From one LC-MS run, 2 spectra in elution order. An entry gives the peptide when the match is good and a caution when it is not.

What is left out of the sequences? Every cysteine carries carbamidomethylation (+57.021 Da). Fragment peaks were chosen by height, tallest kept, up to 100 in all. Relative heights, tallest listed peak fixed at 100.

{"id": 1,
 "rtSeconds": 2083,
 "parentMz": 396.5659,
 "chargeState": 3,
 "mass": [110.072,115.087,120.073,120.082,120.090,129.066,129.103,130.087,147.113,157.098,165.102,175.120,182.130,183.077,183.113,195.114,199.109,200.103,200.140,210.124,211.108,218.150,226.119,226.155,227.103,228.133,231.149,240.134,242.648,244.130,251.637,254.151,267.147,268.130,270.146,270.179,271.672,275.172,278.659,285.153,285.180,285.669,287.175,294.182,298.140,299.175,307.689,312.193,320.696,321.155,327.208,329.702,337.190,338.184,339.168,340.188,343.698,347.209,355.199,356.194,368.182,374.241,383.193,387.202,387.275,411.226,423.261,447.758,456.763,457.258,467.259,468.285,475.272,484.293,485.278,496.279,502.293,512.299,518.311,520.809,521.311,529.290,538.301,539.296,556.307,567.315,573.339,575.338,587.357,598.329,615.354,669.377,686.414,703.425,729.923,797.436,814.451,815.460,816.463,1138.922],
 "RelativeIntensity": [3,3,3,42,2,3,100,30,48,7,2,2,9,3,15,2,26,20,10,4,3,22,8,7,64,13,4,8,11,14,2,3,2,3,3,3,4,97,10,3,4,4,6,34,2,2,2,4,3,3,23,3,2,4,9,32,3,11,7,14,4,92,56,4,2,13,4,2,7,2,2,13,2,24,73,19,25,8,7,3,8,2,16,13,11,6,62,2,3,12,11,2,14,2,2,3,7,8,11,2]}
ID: FKPEIAQVGAK
Chance of being right: 99%
Mods: none; Matched intensity: 69%; Cleavages seen: 10 of 10
Ion assignments: 129.103 = y1-H2O, 275.172 = y3, 374.241 = y4, 485.278 = y5-NH3, 227.103 = int. PE, 573.339 = y6, 147.113 = y1, 120.082 = imm F, 340.188 = int. PEI, 130.087 = y1-NH3, 199.109 = int. PE-CO, 502.293 = y5, 218.150 = y2, 200.103 = int. AQ, 356.194 = b3-NH3, 686.414 = y7, 411.226 = int. PEIA, 468.285 = int. KPEI, 228.133 = int. QV, 598.329 = b5-NH3, 615.354 = b5, 556.307 = y6-NH3, 200.140 = y2-H2O, 278.659 = y6-NH3²⁺, 512.299 = y10-NH3²⁺, 815.460 = y8, 814.451 = b7, 456.763 = y9²⁺, 226.155 = int. KP, 157.098 = int. VG, 355.199 = int. KPE, 287.175 = y6²⁺, 129.066 = int. GA, 587.357 = a5, 343.698 = b6²⁺, 520.809 = y10²⁺, 447.758 = y9-H2O²⁺, 251.637 = b4²⁺, 337.190 = int. KPE-H2O, 457.258 = b8²⁺, 299.175 = b5-H2O²⁺

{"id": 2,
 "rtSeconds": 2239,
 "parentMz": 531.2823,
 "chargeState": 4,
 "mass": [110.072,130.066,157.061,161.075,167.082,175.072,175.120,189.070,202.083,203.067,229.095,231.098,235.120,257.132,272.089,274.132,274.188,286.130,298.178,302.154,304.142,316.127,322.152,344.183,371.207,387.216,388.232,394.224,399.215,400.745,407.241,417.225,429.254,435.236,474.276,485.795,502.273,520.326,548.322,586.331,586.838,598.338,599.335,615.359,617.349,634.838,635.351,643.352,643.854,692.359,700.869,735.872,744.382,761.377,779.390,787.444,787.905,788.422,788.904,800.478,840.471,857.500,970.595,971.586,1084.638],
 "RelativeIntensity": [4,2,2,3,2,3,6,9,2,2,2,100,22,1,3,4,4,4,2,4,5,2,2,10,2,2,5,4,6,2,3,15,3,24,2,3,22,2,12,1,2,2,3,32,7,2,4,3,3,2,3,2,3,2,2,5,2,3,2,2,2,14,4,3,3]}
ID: HPSLISSDSNN(+0.98)LKLNNVRL
Chance of being right: 60%
Could also be: HPSLISSDSN(+0.98)NLKLNNVRL (20%)
The fragments leave the site open.
Ion assignments for the first candidate: 615.359 = y5, 435.236 = b4, 235.120 = b2, 417.225 = b4-H2O, 548.322 = b5, 617.349 = b6-H2O, 304.142 = b3-H2O, 110.072 = imm H, 635.351 = b6, 429.254 = y11³⁺, 1084.638 = y9, 700.869 = y12²⁺, 407.241 = a4, 322.152 = b3, 520.326 = a5, 692.359 = y12-NH3²⁺, 298.178 = int. PSL, 735.872 = y13-NH3²⁺, 787.905 = y14²⁺, 598.338 = y5-NH3, 779.390 = y14-NH3²⁺

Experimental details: The sample was taken from Homo sapiens. Frag. method: HCD.